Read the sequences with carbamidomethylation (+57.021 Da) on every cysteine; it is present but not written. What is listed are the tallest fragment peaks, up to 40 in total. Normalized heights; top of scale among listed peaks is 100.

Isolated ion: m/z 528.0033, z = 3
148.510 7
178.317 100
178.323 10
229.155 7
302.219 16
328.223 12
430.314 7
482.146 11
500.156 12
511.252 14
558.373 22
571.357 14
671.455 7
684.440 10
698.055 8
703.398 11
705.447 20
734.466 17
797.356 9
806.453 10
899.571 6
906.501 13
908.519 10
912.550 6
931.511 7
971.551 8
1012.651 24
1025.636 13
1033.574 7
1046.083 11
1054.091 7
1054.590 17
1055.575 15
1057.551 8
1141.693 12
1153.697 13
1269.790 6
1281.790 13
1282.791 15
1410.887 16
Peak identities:
- 571.36: z5+
- 684.44: z6+ +I
- 912.55: z8+ +VE
- 1025.64: z9+ +L
- 1153.70: z10+ +Q
- 1281.79: z11+ +K
- 705.45: z12++ +K
- 302.22: c3+ +VGK
- 430.31: c4+ +K
- 558.37: c5+ +Q
- 671.46: c6+ +L
- 899.57: c8+ +VE
- 1012.65: c9+ +I
- 1141.69: c10+ +E
- 1269.79: c11+ +K
- 734.47: c13++ +VV
- 1282.79: z11+H+
- 1410.89: z12+H+
Suggested sequence: VGKKQLVEIEKVVL
Probability correct: 0.99
Mods: none
Monoisotopic mass: 1580.9865 Da
Bond coverage: 10 of 13
Residues the ladder does not order: V1-G2, V7-E8

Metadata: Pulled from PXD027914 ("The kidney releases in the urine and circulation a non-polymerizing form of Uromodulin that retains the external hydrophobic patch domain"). The origin of the sample is Homo sapiens. Experimental condition: method: Orbitrap Fusion Lumos, chymotrypsin digest, EThcD. The peptides result from digestion with chymotrypsin. The spectra were recorded with EThcD fragmentation.